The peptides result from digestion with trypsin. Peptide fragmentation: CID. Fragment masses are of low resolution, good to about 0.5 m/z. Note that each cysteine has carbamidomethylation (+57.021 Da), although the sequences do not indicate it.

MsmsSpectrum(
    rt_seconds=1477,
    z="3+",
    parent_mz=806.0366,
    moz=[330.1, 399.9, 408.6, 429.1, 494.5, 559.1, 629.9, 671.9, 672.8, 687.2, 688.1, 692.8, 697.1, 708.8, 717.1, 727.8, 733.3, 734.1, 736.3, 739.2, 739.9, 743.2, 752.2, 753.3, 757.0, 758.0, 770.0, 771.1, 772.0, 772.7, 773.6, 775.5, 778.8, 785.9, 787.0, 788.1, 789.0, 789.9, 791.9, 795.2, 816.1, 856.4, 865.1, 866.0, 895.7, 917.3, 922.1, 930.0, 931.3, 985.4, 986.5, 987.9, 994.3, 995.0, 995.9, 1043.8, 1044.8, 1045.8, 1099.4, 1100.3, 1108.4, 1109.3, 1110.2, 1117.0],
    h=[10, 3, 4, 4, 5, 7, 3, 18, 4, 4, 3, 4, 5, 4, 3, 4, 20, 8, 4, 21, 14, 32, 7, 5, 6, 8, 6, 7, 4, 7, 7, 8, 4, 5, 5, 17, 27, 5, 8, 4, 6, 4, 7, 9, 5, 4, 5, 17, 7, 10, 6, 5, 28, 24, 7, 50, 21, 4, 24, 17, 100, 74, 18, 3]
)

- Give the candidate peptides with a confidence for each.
  1. TVEVEEEEEPKEGDEKPEGEK 99%

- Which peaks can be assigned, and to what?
  b3 at 330.1 | b4 at 429.1 | y12++ at 671.9 | y13++ at 736.3 | b13++ at 743.2 | b14-H2O++ or y14-H2O++ at 791.9 | y16++ at 930.0 | y17-H2O++ at 985.4 | y17++ at 994.3 | y18++ at 1043.8 | y19-H2O++ or y10-H2O at 1099.4 | y19++ at 1108.4